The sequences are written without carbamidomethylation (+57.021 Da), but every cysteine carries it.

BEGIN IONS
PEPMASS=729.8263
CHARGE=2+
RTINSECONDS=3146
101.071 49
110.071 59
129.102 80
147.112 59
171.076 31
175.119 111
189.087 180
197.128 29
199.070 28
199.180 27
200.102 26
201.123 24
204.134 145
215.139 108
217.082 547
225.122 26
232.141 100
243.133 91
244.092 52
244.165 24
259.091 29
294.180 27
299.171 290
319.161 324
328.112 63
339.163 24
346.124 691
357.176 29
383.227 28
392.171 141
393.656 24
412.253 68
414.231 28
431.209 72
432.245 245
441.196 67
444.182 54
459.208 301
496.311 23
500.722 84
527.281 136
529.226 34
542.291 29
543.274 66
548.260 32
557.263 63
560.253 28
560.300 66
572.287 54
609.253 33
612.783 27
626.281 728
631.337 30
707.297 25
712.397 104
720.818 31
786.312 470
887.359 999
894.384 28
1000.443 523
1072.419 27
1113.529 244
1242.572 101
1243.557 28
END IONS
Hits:
1. SEELLTCPHCGR - 99%
Theoretical neutral mass: 1457.6391 Da
Explained intensity: 74%
Precursor neutral mass: 1457.638 Da
Residues whose order the peaks leave open: S1-E2
Peak labels: y7+ (887.36), y5+ (626.28), b3+ (346.12), b2+ (217.08), y8+ (1000.44), y6+ (786.31), b4+ (459.21), y9+ (1113.53), a2+ (189.09), y3+ (392.17), y1+ (175.12), internal LT (215.14), y10+ (1242.57), y2+ (232.14), internal EL (243.13), y8++ (500.72), a4+ (431.21), b4-H2O+ (441.20), b3-H2O+ (328.11), y9++ (557.26), imm. H (110.07), y7++ (444.18), b5+ (572.29), y4+ (529.23), y5-NH3+ (609.25), y9-H2O++ (548.26), precursor-H2O++ (720.82), internal EE (259.09), internal LT-H2O (197.13), b2-H2O+ (199.07), y10-H2O++ (612.78), internal EL-H2O (225.12), y6++ (393.66)

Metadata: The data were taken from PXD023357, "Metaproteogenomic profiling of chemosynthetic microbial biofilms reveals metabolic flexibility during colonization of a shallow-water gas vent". Experimental condition: organism: microbial mat metagenome (Epsilon- and Gammaproteobacteria); material: filamentous microbial biofilm; setting: shallow-water marine gas vent, about 3 m depth; extract: total protein, Laemmli buffer and urea, in-gel trypsin digest; method: label-free nanoLC-MS/MS, C18, Q Exactive HF, data-dependent acquisition. The protease here was trypsin.